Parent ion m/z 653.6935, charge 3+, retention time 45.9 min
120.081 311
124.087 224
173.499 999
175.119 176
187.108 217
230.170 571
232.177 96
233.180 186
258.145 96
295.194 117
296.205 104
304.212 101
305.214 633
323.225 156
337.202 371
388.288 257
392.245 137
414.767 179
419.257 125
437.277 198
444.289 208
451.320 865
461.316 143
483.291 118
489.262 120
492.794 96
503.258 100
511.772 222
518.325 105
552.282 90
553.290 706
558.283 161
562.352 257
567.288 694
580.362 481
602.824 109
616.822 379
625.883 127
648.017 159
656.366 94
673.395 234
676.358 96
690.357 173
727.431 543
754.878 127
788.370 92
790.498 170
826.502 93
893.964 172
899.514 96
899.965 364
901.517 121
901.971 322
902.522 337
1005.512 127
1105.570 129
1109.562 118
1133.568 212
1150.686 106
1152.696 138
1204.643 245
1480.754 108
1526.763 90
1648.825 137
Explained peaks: y1+ at 451.320, b7++ at 567.288, intact tag at 305.214, y3+ at 727.431, y2+ at 580.362, b8++ at 616.822, b3++ at 337.202, imm F at 120.081, y2-H2O+ at 562.352, b3+ at 673.395, b7+ at 1133.568, b9++ at 690.357, b7-H2O++ at 558.283, precursor-NH3+++ at 648.017, b1+ at 461.316, a7+ at 1105.570, b10++ at 754.878, b6+ at 1005.512, y10-H2O+ at 1480.754, b6++ at 503.258, b3-NH3+ at 656.366, y4+ at 826.502
Potential peptides:
  (+304.21)-RPDMNSQVFEK(+304.21) (confidence 0.99)
Modifications: a TMTpro tag on the N-terminus and a TMTpro tag on K11; Intensity explained: 43%; Bond coverage: 7 of 10; Neutral mass: 1958.059 Da; Order taken from the database: P2-D3, M4-S6

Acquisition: Sampled organism(s): Rattus norvegicus. Protease used: trypsin. The spectra come from Orbitrap Fusion, and fragmentation was by HCD.